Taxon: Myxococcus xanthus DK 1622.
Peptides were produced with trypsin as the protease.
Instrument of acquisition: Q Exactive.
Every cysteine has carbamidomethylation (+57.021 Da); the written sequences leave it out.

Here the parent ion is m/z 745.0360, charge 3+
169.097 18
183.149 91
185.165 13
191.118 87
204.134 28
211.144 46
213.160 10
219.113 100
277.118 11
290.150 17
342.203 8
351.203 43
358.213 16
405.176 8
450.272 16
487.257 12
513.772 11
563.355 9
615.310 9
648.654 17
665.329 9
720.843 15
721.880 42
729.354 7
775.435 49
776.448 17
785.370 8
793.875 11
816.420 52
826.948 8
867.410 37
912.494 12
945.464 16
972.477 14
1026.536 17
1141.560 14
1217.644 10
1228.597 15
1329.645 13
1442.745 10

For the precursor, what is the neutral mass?
2232.086 Da [(m/z − 1.00728) × 3].

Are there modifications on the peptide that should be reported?
Yes. To be listed: deamidation on N11.

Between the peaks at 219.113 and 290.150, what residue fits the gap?
The gap amounts to 71.037; the matching residue is alanine (A) at residue mass 71.037.

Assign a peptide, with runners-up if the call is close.
- AFAPIFEQTSN[+0.9840]NHPDIVFGK [98%]

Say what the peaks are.
internal AP = 169.097; internal PI-28 = 183.149; internal IV-28 = 185.165; a2 = 191.118; y2 = 204.134; internal PI = 211.144; internal IV = 213.160; b2 = 219.113; internal FE = 277.118; b3 = 290.150; y3 = 351.203; internal PIF = 358.213; internal FEQ = 405.176; y4 = 450.272; internal PIFE = 487.257; y9^2 = 513.772; y5 = 563.355; internal PIFEQ = 615.310; y17^3 = 648.654; y12^2 = 665.329; y13^2 = 729.354; y7 = 775.435; y14^2 = 793.875; y15^2 = 867.410; y8 = 912.494; y17^2 = 972.477; y9 = 1026.536; y10 = 1141.560; y11 = 1228.597; y12 = 1329.645